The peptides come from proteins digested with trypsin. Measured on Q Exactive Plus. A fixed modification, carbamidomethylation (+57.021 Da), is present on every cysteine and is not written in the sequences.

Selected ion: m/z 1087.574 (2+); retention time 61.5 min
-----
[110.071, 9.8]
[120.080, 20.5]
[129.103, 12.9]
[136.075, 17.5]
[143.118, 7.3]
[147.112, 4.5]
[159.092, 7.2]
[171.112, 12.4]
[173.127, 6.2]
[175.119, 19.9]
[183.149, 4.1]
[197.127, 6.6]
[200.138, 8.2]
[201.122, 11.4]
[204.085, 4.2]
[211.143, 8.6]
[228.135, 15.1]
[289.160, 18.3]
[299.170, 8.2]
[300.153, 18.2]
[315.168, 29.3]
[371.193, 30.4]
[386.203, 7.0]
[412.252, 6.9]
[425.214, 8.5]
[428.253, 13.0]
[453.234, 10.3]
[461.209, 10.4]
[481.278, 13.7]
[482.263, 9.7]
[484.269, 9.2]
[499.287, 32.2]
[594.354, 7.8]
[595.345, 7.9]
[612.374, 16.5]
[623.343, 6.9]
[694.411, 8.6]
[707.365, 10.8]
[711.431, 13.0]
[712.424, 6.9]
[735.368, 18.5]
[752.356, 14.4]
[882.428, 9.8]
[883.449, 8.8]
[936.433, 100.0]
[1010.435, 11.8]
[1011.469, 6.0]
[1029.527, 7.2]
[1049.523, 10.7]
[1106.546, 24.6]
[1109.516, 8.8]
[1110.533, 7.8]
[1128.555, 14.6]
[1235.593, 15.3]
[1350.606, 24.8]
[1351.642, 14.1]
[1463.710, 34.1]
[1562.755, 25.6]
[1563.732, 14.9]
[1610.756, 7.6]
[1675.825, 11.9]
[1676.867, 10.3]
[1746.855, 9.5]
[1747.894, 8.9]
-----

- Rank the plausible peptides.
  * SLNIAIVLDEGLPSPTESYR - confident, 99%

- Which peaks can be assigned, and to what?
  936.433 = y8, 1463.710 = y13, 499.287 = b5, 315.168 = b3, 1562.755 = y14, 1350.606 = y12, 1106.546 = y10, 175.119 = y1, 300.153 = int(EGL), 136.075 = imm Y, 612.374 = b6, 1235.593 = y11, 228.135 = int(LN), 752.356 = y6, 481.278 = b5-H2O, 428.253 = b4, 711.431 = b7, 171.112 = int(GL), 1675.825 = y15, 201.122 = b2, 1049.523 = y9, 482.263 = b5-NH3, 694.411 = b7-NH3, 211.143 = int(LP), 425.214 = y3, 200.138 = int(LN-CO), 299.170 = int(NIA), 595.345 = b6-NH3, 594.354 = b6-H2O, 143.118 = int(GL-CO), 412.252 = int(LNIA), 173.127 = a2, 183.149 = int(LP-CO)

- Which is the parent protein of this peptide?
  N-acyl-aliphatic-L-amino acid amidohydrolase (F20D10.340, Q9SZM2), residues 178 to 197 (shared; other genes: 4).